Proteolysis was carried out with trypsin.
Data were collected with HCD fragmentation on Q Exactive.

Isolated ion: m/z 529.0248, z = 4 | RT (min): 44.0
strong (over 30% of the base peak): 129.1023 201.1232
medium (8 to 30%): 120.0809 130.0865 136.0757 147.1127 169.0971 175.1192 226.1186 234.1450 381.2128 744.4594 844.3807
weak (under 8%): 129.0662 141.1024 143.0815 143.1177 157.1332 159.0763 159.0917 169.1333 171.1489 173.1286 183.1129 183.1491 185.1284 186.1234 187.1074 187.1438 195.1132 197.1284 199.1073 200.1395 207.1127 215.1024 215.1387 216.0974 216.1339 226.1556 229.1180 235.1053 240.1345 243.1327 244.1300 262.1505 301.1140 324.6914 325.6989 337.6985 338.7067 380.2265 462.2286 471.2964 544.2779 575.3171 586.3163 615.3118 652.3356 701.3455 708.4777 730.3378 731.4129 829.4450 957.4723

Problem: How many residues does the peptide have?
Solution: It contains 19 residues.

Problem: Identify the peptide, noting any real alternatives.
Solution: VDISGVKVDDKINDAYFSK
Posterior probability: 0.99

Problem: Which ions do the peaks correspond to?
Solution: 120.0809: imm F, 129.1023: y1-H2O+, 130.0865: y1-NH3+, 136.0757: imm Y, 147.1127: y1+, 187.1074: a2+, 215.1024: b2+, 216.1339: y2-H2O+, 226.1186: internal SGV-H2O, 234.1450: y2+, 244.1300: internal SGV, 301.1140: internal NDA, 381.2128: y3+, 544.2779: y4+, 615.3118: y5+, 730.3378: y6+, 844.3807: y7+, 957.4723: y8+

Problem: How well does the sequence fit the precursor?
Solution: The expected m/z is 529.0258, making the error -1.8 ppm.

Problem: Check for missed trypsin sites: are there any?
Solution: The missed-cleavage count is 2, with no cut after K7 and K11.

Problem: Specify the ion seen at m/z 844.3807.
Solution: m/z 844.3807, ion y7+, the last 7 residues (NDAYFSK), charge 1+.